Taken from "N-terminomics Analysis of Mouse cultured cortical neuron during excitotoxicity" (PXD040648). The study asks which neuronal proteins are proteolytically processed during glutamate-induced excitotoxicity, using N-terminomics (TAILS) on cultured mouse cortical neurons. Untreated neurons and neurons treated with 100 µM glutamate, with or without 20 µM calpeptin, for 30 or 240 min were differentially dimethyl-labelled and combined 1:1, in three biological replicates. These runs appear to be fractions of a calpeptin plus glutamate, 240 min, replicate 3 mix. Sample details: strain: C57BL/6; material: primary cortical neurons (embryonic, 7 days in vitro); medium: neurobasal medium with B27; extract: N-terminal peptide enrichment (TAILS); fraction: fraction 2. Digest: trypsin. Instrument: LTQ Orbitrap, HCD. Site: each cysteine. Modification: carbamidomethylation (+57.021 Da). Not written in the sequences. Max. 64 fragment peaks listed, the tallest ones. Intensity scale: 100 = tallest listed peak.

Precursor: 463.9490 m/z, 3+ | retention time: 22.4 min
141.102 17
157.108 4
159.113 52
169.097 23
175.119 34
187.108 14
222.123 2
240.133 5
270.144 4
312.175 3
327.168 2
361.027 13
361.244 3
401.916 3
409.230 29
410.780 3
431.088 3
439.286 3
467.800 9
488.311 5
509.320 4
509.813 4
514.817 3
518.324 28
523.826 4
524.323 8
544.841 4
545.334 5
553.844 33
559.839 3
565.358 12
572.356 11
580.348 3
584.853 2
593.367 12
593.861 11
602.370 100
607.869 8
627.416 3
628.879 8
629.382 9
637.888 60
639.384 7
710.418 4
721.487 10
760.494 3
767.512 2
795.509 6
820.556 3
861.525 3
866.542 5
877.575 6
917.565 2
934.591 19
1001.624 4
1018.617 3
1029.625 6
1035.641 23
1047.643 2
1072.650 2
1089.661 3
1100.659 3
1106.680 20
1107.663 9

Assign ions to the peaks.
602.37 y11++, 637.89 y12++, 159.11 a2, 175.12 y1, 553.84 y10++, 409.23 y3, 518.32 y9++, 1035.64 y9, 169.10 b2-H2O, 1106.68 y10, 934.59 y8, 187.11 b2, 565.36 y4, 593.37 y11-H2O++, 593.86 y11-NH3++, 721.49 y5, 467.80 y8++, 629.38 y12-NH3++, 628.88 y12-H2O++, 877.58 y7, 545.33 y10-NH3++, 240.13 int. APA, 270.14 int. PAT, 544.84 y10-H2O++, 157.11 y1-H2O, 509.32 y9-H2O++, 509.81 y9-NH3++, 1089.66 y10-NH3, 401.92 y11+++, 410.78 y6++, 439.29 y7++, 361.24 y5++, 820.56 y6, 1018.62 y9-NH3, 312.18 y2, 917.57 y8-NH3, 327.17 int. PATG

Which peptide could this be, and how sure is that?
(+28.03)-SAPATGGVK(+28.03)K(+28.03)PHR
Estimated confidence: 0.90